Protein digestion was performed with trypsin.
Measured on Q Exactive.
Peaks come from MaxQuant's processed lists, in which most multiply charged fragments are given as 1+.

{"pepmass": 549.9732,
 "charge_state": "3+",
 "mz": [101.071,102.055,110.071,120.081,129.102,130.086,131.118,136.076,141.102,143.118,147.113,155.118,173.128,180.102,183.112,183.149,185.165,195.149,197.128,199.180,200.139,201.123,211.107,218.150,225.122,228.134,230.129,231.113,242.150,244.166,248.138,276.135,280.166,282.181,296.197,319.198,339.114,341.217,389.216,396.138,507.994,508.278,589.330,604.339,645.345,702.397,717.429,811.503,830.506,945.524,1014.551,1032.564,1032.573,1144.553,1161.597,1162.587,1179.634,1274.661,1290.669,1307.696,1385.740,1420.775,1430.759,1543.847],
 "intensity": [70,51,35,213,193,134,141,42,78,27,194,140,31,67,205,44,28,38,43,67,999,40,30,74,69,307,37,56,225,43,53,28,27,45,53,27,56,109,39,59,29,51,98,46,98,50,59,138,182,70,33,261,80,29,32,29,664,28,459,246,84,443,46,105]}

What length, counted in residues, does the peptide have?
Its length is 14 residues.

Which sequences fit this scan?
1. NLLQFSDLLRETAK (near certain, 99%)

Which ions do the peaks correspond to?
147.113: y1
218.150: y2
319.198: y3
604.339: y5
717.429: y6
830.506: y7
945.524: y8
1032.564: y9
1179.634: y10
1307.696: y11
1420.775: y12
228.134: b2
341.217: b3
1430.759: b12
129.102: y1-H2O
130.086: y1-NH3
201.123: y2-NH3
1014.551: y9-H2O
508.278: y9-NH3^2
1290.669: y11-NH3
645.345: y11-H2O^2
211.107: b2-NH3
200.139: a2
242.150: internal LQ
248.138: internal QF-CO
276.135: internal QF
389.216: internal LQF
101.071: imm(Q)
102.055: imm(E)
120.081: imm(F)

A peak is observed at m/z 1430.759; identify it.
At m/z 1430.759 the ion is b12, which denotes the first 12 residues (NLLQFSDLLRET), charge 1+.

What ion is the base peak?
That's a2 at m/z 200.139, in other words the first 2 residues (NL), charge 1+, minus CO.

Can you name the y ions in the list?
y1, y2, y3, y5, y6, y7, y8, y9, y10, y11 and y12.

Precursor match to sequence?
Error -0.8 ppm vs. calculated m/z 549.9737.